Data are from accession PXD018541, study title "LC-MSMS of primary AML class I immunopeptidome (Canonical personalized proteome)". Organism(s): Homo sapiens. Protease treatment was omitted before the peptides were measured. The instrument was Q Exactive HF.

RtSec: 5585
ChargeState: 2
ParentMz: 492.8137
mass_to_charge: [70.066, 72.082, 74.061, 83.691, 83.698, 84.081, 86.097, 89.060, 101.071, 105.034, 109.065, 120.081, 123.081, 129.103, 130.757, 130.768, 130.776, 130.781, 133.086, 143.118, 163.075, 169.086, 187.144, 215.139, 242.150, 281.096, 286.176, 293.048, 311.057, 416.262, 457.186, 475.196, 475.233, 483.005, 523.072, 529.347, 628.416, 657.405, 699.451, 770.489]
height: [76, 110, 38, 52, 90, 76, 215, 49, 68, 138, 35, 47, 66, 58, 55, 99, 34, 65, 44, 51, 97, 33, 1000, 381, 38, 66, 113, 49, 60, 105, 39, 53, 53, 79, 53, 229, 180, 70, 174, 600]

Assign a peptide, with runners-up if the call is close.
TLAAVLQRI, 99%

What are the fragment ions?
{"imm V": 72.082, "a1+": 74.061, "imm L/I": 86.097, "imm Q": 101.071, "a2+": 187.144, "b2+": 215.139, "internal-LQ": 242.150, "b3+": 286.176, "y3+": 416.262, "y4+": 529.347, "y5+": 628.416, "y6+": 699.451, "y7+": 770.489}